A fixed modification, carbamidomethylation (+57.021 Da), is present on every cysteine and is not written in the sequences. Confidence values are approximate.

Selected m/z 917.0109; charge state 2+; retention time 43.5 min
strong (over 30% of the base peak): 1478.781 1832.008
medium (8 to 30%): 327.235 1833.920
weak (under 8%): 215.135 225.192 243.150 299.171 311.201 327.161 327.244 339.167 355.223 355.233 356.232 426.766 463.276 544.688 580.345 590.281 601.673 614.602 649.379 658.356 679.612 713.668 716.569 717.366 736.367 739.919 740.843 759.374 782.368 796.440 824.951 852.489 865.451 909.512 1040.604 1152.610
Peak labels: 1152.610 (y11), 1478.781 (y15), 796.440 (y16++ +I), 824.951 (y17++ +G), 355.233 (b4), 580.345 (b7 +PAG)
Rank 1: ALGIPAGTNIIYTSSVAGK [0.40]
Observed mass: 1832.007 Da

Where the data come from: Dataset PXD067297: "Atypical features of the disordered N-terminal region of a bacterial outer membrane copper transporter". Taxonomy: Caulobacter vibrioides NA1000. The sample: strain: NA1000; medium: PYE. The proteins were cleaved with trypsin. What were the spectra measured on? timsTOF Pro.